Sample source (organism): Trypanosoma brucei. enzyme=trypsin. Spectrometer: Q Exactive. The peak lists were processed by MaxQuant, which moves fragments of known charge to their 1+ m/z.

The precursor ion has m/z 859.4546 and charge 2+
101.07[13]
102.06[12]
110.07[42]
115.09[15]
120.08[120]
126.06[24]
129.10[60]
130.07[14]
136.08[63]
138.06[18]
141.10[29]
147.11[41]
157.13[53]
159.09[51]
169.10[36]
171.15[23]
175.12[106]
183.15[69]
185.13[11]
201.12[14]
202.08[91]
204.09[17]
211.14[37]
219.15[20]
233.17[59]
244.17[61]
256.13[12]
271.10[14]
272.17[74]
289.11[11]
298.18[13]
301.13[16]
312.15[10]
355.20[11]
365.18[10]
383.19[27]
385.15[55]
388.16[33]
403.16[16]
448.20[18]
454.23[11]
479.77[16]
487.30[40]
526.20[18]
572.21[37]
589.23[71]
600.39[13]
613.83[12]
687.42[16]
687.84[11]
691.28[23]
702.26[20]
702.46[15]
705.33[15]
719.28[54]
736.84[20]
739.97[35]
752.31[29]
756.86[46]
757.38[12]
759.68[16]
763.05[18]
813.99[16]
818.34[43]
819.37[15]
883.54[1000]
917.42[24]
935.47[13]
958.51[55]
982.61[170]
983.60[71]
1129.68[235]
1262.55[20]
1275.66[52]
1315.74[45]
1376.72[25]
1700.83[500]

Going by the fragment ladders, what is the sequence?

A precursor at m/z 859.4546 with charge 2+ means a neutral mass of 1716.895 Da.

y series, read from the C-terminus, beginning at water plus a proton (19.018):
y1 175.12: +156.10 = R
y2 272.17: +97.05 = P
y4 487.30: +215.13 = possibly K + S (order not shown)
y5 600.39: +113.09 = L/I
y6 687.42: +87.03 = S
y8 883.54: +196.12 = possibly P + V (order not shown)
y9 982.61: +99.07 = V
y10 1129.68: +147.07 = F
y11 1315.74: +186.06 = W
Intact peptide (MH+) less the final y ion: 402.16 = an unread stretch

The b series goes from the N-terminus, and its starting value is a proton (1.007):
b2 202.08: +201.07 = possibly N + S (order not shown)
b3 289.11: +87.03 = S
b4 403.16: +114.05 = N
b5 589.23: +186.07 = W

Reading, N- to C-terminus: <201.07>SNWFV<196.12>SL<215.13>PR (unresolved stretches are given as masses). Read L as L or I.

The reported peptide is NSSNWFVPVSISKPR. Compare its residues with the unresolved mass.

The gap of 201.07 is NS, calculated 201.075.
The gap of 196.12 is PV, calculated 196.121.
The gap of 215.13 is SK, calculated 215.127.
Calculated mass 1716.895 Da; observed 1716.895 Da.

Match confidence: 0.99
Fragment assignments: y8 at 883.54; y10 at 1129.68; y9 at 982.61; immonium F at 120.08; y1 at 175.12; b2 at 202.08; y2 at 272.17; b5 at 589.23; b4-H2O at 385.15; b6-NH3 at 719.28; immonium W at 159.09; y11 at 1315.74; b7-NH3 at 818.34; y4 at 487.30; b5-NH3 at 572.21; internal SNW at 388.16; internal NWF at 448.20; b4 at 403.16; internal NW at 301.13; y6 at 687.42; b3-H2O at 271.10; internal SI at 201.12; y5 at 600.39; b3 at 289.11